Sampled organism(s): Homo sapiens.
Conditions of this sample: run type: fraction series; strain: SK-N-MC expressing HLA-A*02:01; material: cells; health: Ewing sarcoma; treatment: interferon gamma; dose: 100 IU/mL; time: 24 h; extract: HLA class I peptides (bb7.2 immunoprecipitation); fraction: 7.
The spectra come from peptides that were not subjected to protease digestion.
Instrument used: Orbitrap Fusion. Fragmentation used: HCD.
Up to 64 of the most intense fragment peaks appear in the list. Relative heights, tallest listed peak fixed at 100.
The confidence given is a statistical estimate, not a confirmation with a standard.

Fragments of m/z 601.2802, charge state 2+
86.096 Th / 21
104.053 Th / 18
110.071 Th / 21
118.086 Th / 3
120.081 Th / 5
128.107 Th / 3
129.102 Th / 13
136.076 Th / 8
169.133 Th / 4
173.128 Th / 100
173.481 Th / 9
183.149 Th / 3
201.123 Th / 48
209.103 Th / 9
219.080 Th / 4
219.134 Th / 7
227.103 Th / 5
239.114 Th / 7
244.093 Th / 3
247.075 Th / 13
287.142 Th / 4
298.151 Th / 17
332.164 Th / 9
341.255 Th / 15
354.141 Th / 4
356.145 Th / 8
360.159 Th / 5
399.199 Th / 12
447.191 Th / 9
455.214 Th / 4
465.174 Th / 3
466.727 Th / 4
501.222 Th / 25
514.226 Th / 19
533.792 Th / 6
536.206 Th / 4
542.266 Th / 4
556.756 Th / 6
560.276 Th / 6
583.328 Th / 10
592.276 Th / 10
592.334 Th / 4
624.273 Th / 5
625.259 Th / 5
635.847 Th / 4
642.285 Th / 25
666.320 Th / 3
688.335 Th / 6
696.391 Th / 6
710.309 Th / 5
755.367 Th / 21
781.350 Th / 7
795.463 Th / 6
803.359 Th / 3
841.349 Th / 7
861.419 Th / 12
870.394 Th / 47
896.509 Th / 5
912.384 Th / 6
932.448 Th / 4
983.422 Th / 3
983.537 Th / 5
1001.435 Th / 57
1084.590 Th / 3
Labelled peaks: y3 = 298.151; y4 = 399.199; y5 = 514.226; y6 = 642.285; y7 = 755.367; y8 = 870.394; y9 = 1001.435; y9 2+ = 501.222; b2 = 201.123; b3 = 332.164; b4 = 447.191; b5 = 560.276; b6 = 688.335; b7 = 803.359; b10 2+ = 556.756; y6-H2O = 624.273; y6-NH3 = 625.259; y9-H2O = 983.422; b5-H2O = 542.266; a2 = 173.128; prec-H2O 2+ = 592.276; HA internal = 209.103; MD-CO internal = 219.080; TH internal = 239.114; QD internal = 244.093; MD internal = 247.075; DTH internal = 354.141; LMD internal = 360.159; immonium L/I = 86.096; immonium M = 104.053; immonium H = 110.071
Assignment: SLMDLQDTHAA
Reliability: 99%
PTMs: none | Molecular formula: C49H80N14O19S | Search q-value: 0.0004 | From protein: Ras GTPase-activating protein nGAP (RASAL2, Q9UJF2) | Residues: 708-718 | Organism: Homo sapiens | Neutral mass: 1200.546 Da | Stretches of unproven order: S1-L2, H9-A10